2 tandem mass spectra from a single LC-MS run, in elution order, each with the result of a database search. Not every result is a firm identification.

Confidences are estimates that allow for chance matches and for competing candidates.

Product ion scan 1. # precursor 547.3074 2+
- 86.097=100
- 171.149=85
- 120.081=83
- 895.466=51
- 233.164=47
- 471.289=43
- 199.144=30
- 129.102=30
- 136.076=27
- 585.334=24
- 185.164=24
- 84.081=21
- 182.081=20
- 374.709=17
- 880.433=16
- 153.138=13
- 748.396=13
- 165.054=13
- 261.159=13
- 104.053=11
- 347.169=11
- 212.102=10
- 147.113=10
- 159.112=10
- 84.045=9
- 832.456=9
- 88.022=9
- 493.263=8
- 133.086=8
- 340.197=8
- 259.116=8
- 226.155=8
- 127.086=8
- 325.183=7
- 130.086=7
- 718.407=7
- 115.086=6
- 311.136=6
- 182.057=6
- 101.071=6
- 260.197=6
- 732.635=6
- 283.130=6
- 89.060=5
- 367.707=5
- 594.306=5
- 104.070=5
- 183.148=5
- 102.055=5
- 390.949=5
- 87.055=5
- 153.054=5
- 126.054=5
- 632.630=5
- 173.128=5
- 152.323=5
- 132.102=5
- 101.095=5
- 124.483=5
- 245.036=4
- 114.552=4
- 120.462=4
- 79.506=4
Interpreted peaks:
- 86.097: L/I immonium
- 171.149: a2+
- 120.081: F immonium
- 895.466: y7+
- 471.289: y4+
- 199.144: b2+
- 129.102: y1-H2O+
- 136.076: Y immonium
- 585.334: y5+
- 84.081: K-NH3 immonium
- 748.396: y6+
- 212.102: int NP
- 147.113: y1+
- 130.086: y1-NH3+
- 311.136: int FY
- 260.197: y2+
- 87.055: N immonium
Possible sequences:
1. VVFYNPNLK - 0.99
Modified residues: none
Molecular formula: C53H80N12O13
Theoretical neutral mass: 1092.5968 Da
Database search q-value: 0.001
Source protein: Rho-related BTB domain-containing protein 3 (RHOBTB3, O94955)
Order not fixed by the main ion series: P6-N7

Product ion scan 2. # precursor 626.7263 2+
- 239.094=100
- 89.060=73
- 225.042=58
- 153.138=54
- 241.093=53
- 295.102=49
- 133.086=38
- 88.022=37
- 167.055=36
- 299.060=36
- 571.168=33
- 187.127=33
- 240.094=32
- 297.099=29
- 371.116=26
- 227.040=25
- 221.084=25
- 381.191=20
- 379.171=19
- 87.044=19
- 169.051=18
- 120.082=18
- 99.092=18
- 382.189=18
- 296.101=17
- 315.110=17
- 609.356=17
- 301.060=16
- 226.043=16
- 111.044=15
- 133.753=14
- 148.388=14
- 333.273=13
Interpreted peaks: none
Possible sequences: no reliable match

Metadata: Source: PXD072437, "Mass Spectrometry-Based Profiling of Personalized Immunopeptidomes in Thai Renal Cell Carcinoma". The analysed material came from Homo sapiens. Immunopeptidomes of renal cell carcinoma tumours from 13 patients were profiled to find tumour-specific HLA class I ligands and neoantigens. Patient exome sequencing gave personalised protein databases. Peptides were identified by database search and de novo sequencing, and each tumour's peptides were fractionated and run as a fraction series. Sample conditions: material: kidney tumour tissue; clinical group: renal cell carcinoma; extract: HLA class I immunopeptides (W6/32 immunoprecipitation); fraction: 3. No protease was used to prepare these peptides. Measurements were performed with Q Exactive HF as the instrument.